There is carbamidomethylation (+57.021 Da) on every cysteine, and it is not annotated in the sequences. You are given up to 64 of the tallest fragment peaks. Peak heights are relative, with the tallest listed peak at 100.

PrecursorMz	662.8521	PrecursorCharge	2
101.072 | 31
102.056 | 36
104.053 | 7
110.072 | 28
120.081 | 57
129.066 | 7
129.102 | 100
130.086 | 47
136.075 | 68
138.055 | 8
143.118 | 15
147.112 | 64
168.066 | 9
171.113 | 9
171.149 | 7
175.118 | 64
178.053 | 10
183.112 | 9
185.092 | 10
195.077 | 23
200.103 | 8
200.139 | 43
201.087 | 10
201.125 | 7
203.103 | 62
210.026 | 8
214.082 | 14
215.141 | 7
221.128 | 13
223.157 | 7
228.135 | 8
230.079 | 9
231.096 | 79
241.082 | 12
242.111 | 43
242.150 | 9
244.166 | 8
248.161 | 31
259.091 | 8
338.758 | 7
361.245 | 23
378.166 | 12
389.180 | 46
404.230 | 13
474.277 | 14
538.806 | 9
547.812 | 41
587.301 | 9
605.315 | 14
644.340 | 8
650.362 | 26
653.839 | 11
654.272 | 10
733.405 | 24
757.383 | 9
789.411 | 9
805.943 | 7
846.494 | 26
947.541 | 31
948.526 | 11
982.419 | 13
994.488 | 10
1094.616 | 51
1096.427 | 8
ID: TEFTLKEDLTK
Chance of being right: 99%
Other contenders: -
Calculated monoisotopic mass: 1323.6922 Da
Error: -1.9 ppm
Source protein: Filamin A-interacting protein 1-like (FILIP1L, Q4L180)
Position in protein: 482-492
Taxon: Homo sapiens
What each peak is: y1-H2O at 129.102, b2 at 231.096, y1 at 147.112, a2 at 203.103, immonium F at 120.081, y9 at 1094.616, y1-NH3 at 130.086, y9++ at 547.812, immonium E at 102.056, y8 at 947.541, y2 at 248.161, y7 at 846.494, y6 at 733.405, y3 at 361.245, y8++ at 474.277, y5 at 605.315, b3 at 378.166, p-H2O++ at 653.839, y9-H2O++ at 538.806, y5-H2O at 587.301, int. TL at 215.141

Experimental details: Taxon: Homo sapiens. Sample details: material: saphenous vein tissue; clinical group: normal saphenous vein; extract: 4 M guanidine hydrochloride extract. Digestion: trypsin. Ion dissociation was performed by HCD.